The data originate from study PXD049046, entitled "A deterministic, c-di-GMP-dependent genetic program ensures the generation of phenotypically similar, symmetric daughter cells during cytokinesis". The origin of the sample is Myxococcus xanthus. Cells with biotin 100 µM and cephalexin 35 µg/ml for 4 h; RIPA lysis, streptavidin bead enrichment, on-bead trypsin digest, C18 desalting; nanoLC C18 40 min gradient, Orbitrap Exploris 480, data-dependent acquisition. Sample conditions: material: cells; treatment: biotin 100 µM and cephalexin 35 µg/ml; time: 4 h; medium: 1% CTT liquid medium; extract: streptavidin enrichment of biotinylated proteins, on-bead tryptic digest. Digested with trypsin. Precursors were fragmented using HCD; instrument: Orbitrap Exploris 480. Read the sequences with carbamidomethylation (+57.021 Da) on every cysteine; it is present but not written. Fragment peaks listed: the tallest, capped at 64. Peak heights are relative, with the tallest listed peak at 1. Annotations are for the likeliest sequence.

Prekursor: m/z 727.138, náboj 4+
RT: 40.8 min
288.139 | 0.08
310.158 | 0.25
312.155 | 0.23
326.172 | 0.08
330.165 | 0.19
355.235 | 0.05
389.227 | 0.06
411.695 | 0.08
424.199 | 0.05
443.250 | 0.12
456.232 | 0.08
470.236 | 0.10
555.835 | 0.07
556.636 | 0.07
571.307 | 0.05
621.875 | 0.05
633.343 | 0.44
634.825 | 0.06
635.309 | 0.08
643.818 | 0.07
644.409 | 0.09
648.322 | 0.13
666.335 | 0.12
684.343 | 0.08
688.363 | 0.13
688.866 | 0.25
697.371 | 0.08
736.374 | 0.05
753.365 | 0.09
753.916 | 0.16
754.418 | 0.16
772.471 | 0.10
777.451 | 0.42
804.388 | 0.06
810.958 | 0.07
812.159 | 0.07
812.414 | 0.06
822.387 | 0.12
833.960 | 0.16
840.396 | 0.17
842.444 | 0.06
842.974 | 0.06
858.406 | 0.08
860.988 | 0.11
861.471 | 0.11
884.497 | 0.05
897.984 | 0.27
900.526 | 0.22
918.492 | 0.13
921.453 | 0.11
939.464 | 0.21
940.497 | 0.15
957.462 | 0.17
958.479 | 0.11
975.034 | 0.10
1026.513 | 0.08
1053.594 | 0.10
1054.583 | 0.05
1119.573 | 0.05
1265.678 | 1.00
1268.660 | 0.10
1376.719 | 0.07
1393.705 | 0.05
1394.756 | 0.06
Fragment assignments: [(312.16, "b3-H2O"), (326.17, "internal-PDL"), (330.17, "b3"), (355.24, "internal-ILQ"), (389.23, "y6++"), (443.25, "internal-LDTI"), (470.24, "b7-H2O++"), (633.34, "y10++"), (635.31, "b10-NH3++"), (643.82, "b10++"), (666.34, "b4-H2O"), (684.34, "b4"), (688.36, "y11-H2O++"), (688.87, "y11-NH3++"), (697.37, "y11++"), (753.37, "b5-H2O"), (753.92, "y12++"), (754.42, "y12++ M+1"), (777.45, "y6"), (812.41, "b13-NH3++"), (840.40, "b6-H2O"), (858.41, "b6"), (860.99, "y14++"), (918.49, "y15++"), (939.46, "b7-H2O"), (957.46, "b7"), (975.03, "y16++"), (1053.59, "y8"), (1265.68, "y10"), (1376.72, "y11-NH3")]
Putative IDs:
1. EVTK[Biotin]SSVLDTILQPDLYPELYKK [90%]
Modified residues: biotinylation on K4; Matched intensity: 61%; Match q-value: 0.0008; Source protein: Myo-inositol-1-phosphate synthase (MXAN_0452, Q1DF51); Protein positions: 294-316; Order taken from the database: E1-T3, P14-D15, L16-Y17, P18-K23